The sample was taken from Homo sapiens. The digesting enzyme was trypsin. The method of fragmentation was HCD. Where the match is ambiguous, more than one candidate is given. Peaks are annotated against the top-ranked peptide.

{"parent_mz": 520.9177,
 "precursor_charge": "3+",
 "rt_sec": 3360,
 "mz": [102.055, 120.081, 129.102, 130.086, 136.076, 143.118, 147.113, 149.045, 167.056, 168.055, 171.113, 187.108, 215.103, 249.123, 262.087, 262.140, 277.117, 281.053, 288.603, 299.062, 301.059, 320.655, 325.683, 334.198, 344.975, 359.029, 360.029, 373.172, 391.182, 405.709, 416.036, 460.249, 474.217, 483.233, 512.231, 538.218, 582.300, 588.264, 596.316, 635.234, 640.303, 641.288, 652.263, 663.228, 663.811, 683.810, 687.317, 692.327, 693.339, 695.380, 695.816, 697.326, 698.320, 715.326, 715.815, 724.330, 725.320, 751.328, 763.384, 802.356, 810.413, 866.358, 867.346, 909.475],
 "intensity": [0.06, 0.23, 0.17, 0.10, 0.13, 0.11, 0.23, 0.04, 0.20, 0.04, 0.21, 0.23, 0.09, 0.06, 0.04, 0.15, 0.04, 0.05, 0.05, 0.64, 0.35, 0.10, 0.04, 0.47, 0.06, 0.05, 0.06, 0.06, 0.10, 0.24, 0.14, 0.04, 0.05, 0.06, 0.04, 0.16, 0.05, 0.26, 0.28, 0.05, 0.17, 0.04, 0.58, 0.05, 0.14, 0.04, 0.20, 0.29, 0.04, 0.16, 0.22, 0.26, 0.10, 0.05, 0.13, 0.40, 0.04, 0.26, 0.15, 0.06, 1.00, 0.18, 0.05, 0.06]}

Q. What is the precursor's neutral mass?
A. 1559.731 Da, found by subtracting 1.00728 from the m/z and multiplying the difference by 3.

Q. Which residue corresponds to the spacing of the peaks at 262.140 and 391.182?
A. The spacing comes out at 129.042. That corresponds to glutamate (E), residue mass 129.043.

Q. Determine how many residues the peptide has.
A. It has 14 residues.

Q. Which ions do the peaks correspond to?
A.
ion	m/z
b8	810.413
y5	652.263
y13++	724.330
y13-CH4SO++	692.327
b6	596.316
y5-CH4SO	588.264
y6	751.328
b8++	405.709
y1	147.113
int(DV-CO)	187.108
y12++	695.816
b2	171.113
y7	866.358
y1-H2O	129.102
int(PRGDVD)	640.303
b7	695.380
y4	538.218
y2	262.140
y13-NH3++	715.815
a2	143.118
y1-NH3	130.086
y3	391.182
int(DV)	215.103
imm E	102.055
y7-CH4SO	802.356
y3-H2O	373.172
b9	909.475
y13-H2O++	715.326
y8-H2O++	474.217
y5-NH3	635.234
int(NM[Oxidation])	262.087

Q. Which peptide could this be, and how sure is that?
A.
  LGPRGDVDVNM[Oxidation]EDK, confident

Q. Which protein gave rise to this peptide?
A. 1-phosphatidylinositol 4,5-bisphosphate phosphodiesterase gamma-2 (PLCG2, P16885), residues 458 to 471.